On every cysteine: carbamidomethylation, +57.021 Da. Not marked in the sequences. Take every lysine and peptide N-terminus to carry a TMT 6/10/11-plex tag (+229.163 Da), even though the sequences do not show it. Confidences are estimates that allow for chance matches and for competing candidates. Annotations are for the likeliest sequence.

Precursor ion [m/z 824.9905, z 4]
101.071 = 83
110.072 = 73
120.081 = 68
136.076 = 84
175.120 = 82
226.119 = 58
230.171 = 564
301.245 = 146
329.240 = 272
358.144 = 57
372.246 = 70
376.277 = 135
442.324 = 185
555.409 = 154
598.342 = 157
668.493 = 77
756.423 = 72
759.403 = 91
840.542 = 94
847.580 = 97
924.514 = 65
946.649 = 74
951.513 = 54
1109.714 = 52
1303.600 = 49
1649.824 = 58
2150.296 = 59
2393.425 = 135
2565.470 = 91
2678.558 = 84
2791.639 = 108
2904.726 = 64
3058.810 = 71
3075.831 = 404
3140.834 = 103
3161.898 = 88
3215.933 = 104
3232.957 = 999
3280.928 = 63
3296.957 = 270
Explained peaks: immonium Q = 101.07, immonium Y = 136.08, intact tag = 230.17, a1 = 301.25, b1 = 329.24, y1 = 376.28, b2 = 442.32, b3 = 555.41, b4 = 668.49, b6 = 840.54, y3 = 847.58, y4 = 946.65, y5 = 1109.71, y13-CH4SO = 2150.30, y16-CH4SO = 2393.43, y18-CH4SO = 2565.47, y19-CH4SO = 2678.56, y20-CH4SO = 2791.64, y21-CH4SO = 2904.73, precursor = 3296.96
Top hit: VIILGDSGVGKTSLM[+15.9949]NQYVNKK
P(correct): 0.90
Formula: C136[13C]16H258N32[15N]4O41S
Calculated monoisotopic mass: 3295.9349 Da
Explained intensity: 50%
Bonds covered: 9 of 21
Source protein: Ras-related protein Rab-7a (RAB7A, P51149)
Protein positions: 11-32
Neutral mass: 3295.933 Da
Order not shown by the fragments: G5-D6, S7-Q17, N20-K21

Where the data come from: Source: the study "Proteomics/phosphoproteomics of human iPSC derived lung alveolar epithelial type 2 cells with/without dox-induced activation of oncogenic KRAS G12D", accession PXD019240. The origin of the sample is Homo sapiens. Experimental condition: strain: iPSC line with NKX2-1 GFP and SFTPC tdTomato reporters; material: iPSC-derived alveolar epithelial type 2 cells; genotype: doxycycline-inducible KRAS G12D in AAVS1; extract: whole proteome; tmt mix: doxycycline vs vehicle. The proteins underwent trypsin digestion. Acquired on Q Exactive HF-X. Where isotope peaks gave a fragment's charge, it was converted to its singly charged m/z.